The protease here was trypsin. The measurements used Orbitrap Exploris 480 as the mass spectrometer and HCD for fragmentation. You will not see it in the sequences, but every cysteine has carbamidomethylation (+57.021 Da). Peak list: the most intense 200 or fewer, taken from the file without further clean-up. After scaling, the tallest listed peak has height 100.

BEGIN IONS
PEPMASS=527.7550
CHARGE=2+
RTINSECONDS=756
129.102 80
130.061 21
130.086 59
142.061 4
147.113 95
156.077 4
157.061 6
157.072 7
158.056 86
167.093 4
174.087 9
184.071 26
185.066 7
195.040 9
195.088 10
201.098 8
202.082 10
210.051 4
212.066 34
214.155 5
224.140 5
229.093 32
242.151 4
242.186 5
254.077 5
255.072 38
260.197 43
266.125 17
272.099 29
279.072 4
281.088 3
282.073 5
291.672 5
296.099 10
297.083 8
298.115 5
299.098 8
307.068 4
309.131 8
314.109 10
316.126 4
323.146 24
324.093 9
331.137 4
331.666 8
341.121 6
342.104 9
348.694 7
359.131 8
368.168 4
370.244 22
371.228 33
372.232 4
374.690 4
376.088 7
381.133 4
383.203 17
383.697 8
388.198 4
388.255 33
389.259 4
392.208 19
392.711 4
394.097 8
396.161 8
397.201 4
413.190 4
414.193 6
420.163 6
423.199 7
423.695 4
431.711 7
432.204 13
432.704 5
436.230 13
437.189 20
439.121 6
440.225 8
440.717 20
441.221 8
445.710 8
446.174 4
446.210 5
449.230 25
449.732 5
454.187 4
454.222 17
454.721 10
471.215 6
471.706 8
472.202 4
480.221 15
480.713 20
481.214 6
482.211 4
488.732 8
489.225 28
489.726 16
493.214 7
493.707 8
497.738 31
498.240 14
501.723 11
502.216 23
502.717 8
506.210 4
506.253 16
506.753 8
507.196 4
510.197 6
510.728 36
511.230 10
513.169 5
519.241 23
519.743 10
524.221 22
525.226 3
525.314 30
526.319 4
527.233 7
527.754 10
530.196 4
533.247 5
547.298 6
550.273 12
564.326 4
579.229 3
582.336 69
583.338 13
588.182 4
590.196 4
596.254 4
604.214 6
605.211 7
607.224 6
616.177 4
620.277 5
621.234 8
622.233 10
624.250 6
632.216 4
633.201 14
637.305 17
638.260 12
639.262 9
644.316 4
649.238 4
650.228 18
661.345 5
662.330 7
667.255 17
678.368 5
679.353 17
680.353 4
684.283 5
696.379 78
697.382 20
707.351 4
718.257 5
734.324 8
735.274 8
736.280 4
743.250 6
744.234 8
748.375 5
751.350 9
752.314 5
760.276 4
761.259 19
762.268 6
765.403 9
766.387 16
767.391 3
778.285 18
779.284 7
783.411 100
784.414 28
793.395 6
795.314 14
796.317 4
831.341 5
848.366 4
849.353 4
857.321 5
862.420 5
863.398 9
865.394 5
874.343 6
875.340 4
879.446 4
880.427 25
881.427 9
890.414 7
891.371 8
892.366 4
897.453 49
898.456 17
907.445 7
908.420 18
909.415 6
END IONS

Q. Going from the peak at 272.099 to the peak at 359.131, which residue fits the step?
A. They sit 87.032 apart, and that matches serine (S) (residue mass 87.032).

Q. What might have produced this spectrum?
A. [Carbamyl]-NNSNGHQLK [high]

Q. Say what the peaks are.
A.
m/z 129.102: y1-H2O
m/z 130.061: a1
m/z 130.086: y1-NH3
m/z 147.113: y1
m/z 158.056: b1
m/z 167.093: int. GH-CO
m/z 174.087: int. NS-CO
m/z 184.071: int. NS-H2O
m/z 195.088: int. GH
m/z 202.082: int. NS
m/z 214.155: int. QL-CO
m/z 242.151: int. QL
m/z 242.186: y2-H2O
m/z 255.072: b2-NH3
m/z 260.197: y2
m/z 266.125: int. HQ
m/z 272.099: b2
m/z 291.672: y5^2+
m/z 298.115: int. NSN-H2O
m/z 309.131: int. NGH
m/z 316.126: int. NSN
m/z 323.146: int. GHQ
m/z 331.137: a3
m/z 341.121: b3-H2O
m/z 342.104: b3-NH3
m/z 348.694: y6^2+
m/z 359.131: b3
m/z 370.244: y3-H2O
m/z 371.228: y3-NH3
m/z 372.232: y3-NH3 iso1
m/z 383.203: y7-H2O^2+
m/z 383.697: y7-NH3^2+
m/z 388.255: y3
m/z 389.259: y3 iso1
m/z 392.208: y7^2+
m/z 392.711: y7^2+ iso1
m/z 396.161: int. SNGH
m/z 436.230: int. GHQL
m/z 437.189: int. NGHQ
m/z 440.225: y8-H2O^2+
m/z 440.717: y8-NH3^2+
m/z 441.221: y8-NH3^2+ iso1
m/z 449.230: y8^2+
m/z 449.732: y8^2+ iso1
m/z 513.169: b5-NH3
m/z 519.241: p-NH3^2+
m/z 519.743: p-NH3^2+ iso1
m/z 525.314: y4
m/z 526.319: y4 iso1
m/z 527.754: p^2+
m/z 530.196: b5
m/z 582.336: y5
m/z 583.338: y5 iso1
m/z 639.262: a6
m/z 649.238: b6-H2O
m/z 650.228: b6-NH3
m/z 667.255: b6
m/z 679.353: y6-NH3
m/z 680.353: y6-NH3 iso1
m/z 696.379: y6
m/z 697.382: y6 iso1
m/z 765.403: y7-H2O
m/z 766.387: y7-NH3
m/z 767.391: y7-NH3 iso1
m/z 778.285: b7-NH3
m/z 779.284: b7-NH3 iso1
m/z 783.411: y7
m/z 784.414: y7 iso1
m/z 795.314: b7
m/z 796.317: b7 iso1
m/z 879.446: y8-H2O
m/z 880.427: y8-NH3
m/z 881.427: y8-NH3 iso1
m/z 891.371: b8-NH3
m/z 892.366: b8-NH3 iso1
m/z 897.453: y8
m/z 898.456: y8 iso1